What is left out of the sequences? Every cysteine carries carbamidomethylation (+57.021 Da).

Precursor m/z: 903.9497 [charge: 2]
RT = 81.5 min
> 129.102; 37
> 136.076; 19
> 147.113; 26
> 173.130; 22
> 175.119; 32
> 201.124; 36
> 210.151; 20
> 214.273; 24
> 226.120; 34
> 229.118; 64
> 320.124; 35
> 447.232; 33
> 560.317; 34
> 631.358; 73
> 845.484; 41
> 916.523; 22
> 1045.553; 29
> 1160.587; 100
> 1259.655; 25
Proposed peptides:
#1 VEFGDVDEATLAITNGR (confident, 99%)
Chemical formula: C77H123N21O29 | Monoisotopic mass: 1805.8796 Da | Precursor error: +2.9 ppm | Intensity explained: 74% | Neutral mass: 1805.885 Da | Residues the ladder does not order: V1-E2, F3-D5, T10-L11, T14-G16
Peak identities:
| m/z | ion |
|---|---|
| 175.119 | y_1 |
| 201.124 | a_2 |
| 229.118 | b_2 |
| 320.124 | internal-FGD |
| 447.232 | y_4 |
| 560.317 | y_5 |
| 631.358 | y_6 |
| 845.484 | y_8 |
| 916.523 | y_9 |
| 1045.553 | y_10 |
| 1160.587 | y_11 |
| 1259.655 | y_12 |

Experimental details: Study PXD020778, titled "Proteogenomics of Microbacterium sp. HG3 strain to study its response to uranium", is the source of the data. Biological source: Microbacterium sp. Sample conditions: strain: HG3. Protease used: trypsin. These spectra were measured on Q Exactive HF.